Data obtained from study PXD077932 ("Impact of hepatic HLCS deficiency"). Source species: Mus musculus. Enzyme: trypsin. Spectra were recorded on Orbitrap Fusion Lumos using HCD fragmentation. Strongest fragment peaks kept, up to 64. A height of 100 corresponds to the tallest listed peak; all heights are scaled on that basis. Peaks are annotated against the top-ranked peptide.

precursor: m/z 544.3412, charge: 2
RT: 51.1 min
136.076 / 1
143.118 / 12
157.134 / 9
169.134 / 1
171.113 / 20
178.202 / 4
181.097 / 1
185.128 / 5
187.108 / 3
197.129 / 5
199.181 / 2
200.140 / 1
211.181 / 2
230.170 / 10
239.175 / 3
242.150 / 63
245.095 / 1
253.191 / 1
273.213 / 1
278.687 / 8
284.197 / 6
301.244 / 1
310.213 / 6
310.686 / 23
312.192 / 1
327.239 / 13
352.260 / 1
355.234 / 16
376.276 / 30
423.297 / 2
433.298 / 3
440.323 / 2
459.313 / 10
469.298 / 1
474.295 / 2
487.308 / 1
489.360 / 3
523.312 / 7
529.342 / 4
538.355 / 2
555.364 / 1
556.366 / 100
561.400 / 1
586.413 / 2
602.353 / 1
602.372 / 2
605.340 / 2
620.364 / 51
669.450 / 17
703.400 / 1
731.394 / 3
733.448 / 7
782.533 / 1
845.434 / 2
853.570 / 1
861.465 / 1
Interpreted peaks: 556.366 y(3)-CH4SO, 242.150 b(3), 620.364 y(3), 376.276 y(1), 171.113 b(2), 669.450 y(4)-CH4SO, 355.234 b(4), 327.239 a(4), 143.118 a(2), 230.170 intact tag, 459.313 y(2)-CH4SO, 157.134 internal-IA-CO, 733.448 y(4), 523.312 y(2), 185.128 internal-IA, 602.353 y(3)-H2O, 245.095 internal-PM[Oxidation], 853.570 y(6)-CH4SO, 782.533 y(5)-CH4SO
Assignment: GIAIIPM[Oxidation]K[TMT6plex]
Match probability: 0.99
Modifications: oxidation on M7 and a TMT 6/10/11-plex tag on K8; Chemical formula: C47[13C]4H91N10[15N]O12S; Mass error: +0.4 ppm; Intensity explained: 78%; Backbone bonds with an ion: 6 of 7; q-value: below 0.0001; Organism: Mus musculus; Neutral mass: 1086.668 Da; Residues the ladder does not order: G1-I2